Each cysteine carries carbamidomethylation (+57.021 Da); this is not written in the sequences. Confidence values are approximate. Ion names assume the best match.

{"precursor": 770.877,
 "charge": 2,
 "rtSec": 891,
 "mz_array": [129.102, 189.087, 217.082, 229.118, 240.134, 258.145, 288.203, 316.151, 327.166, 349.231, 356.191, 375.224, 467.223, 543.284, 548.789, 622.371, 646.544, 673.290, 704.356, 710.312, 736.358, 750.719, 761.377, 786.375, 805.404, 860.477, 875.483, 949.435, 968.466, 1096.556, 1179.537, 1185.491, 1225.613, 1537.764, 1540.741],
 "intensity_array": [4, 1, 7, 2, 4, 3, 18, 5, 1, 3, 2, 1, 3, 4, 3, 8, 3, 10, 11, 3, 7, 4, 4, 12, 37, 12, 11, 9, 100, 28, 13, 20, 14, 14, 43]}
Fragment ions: 189.087 = a2; 217.082 = b2; 229.118 = internal EV; 240.134 = internal EK-H2O; 258.145 = internal EK; 288.203 = y2; 316.151 = b3; 548.789 = y9 2+; 704.356 = y6; 736.358 = b6; 805.404 = y7; 968.466 = y8; 1096.556 = y9; 1225.613 = y10; 1540.741 = precursor
Proposed peptide: SEVEKYTTEADLR
Confidence in the match: 99%
Chemical formula: C65H105N17O26
Explained intensity: 66%
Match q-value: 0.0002
From protein: Uncharacterized protein (CHLRE_12g493950v5, A8JDP6)
Residues: 98-110
Observed mass: 1539.739 Da
Residues whose order the peaks leave open: S1-E2, T8-D11, L12-R13

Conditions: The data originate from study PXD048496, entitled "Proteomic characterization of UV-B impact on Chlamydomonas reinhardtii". The biological material was derived from Chlamydomonas reinhardtii. enzyme=trypsin. The peptides were measured on Q Exactive HF.